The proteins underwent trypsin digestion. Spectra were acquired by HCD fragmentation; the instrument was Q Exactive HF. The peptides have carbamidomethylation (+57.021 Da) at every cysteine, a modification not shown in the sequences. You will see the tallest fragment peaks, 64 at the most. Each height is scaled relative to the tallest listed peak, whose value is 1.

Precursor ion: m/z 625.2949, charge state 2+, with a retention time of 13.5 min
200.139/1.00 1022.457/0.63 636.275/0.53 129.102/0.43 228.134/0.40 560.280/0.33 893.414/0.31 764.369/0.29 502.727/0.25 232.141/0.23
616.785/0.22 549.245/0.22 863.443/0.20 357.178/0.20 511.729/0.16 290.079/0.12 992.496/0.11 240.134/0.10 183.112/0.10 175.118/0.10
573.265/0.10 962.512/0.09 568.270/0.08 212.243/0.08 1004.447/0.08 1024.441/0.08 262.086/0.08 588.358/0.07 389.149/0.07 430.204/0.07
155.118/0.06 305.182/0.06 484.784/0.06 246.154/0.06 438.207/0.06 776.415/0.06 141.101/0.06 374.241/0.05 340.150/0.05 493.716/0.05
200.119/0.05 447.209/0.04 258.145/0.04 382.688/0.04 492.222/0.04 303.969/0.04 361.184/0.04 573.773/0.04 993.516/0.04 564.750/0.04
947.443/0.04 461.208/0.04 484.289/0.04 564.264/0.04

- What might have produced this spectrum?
  NIEEKSGMEGR, probability 99%

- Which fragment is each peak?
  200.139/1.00 [a2] 1022.457/0.63 [y9] 636.275/0.53 [y6] 129.102/0.43 [?] 228.134/0.40 [b2] 560.280/0.33 [?] 893.414/0.31 [y8] 764.369/0.29 [y7] 502.727/0.25 [y9-H2O++] 232.141/0.23 [y2]
616.785/0.22 [parent-NH3++] 549.245/0.22 [y5] 863.443/0.20 [?] 357.178/0.20 [b3] 511.729/0.16 [y9++] 290.079/0.12 [?] 992.496/0.11 [?] 240.134/0.10 [int(EK-H2O)] 183.112/0.10 [?] 175.118/0.10 [y1]
573.265/0.10 [?] 962.512/0.09 [?] 568.270/0.08 [y10++] 212.243/0.08 [?] 1004.447/0.08 [y9-H2O] 1024.441/0.08 [?] 262.086/0.08 [?] 588.358/0.07 [?] 389.149/0.07 [?] 430.204/0.07 [?]
155.118/0.06 [?] 305.182/0.06 [?] 484.784/0.06 [?] 246.154/0.06 [?] 438.207/0.06 [y8-H2O++] 776.415/0.06 [?] 141.101/0.06 [?] 374.241/0.05 [?] 340.150/0.05 [b3-NH3] 493.716/0.05 [?]
200.119/0.05 [?] 447.209/0.04 [y8++] 258.145/0.04 [int(EK)] 382.688/0.04 [y7++] 492.222/0.04 [y4] 303.969/0.04 [?] 361.184/0.04 [y3] 573.773/0.04 [?] 993.516/0.04 [?] 564.750/0.04 [?]
947.443/0.04 [?] 461.208/0.04 [?] 484.289/0.04 [?] 564.264/0.04 [?]

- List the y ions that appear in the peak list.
  y1, y2, y3, y4, y5, y6, y7, y8, y9 and y10.

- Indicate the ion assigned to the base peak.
  The ion a2 gives the peak at m/z 200.139; it corresponds to the first 2 residues (NI), charge 1+, minus CO.

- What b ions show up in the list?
  b2 and b3.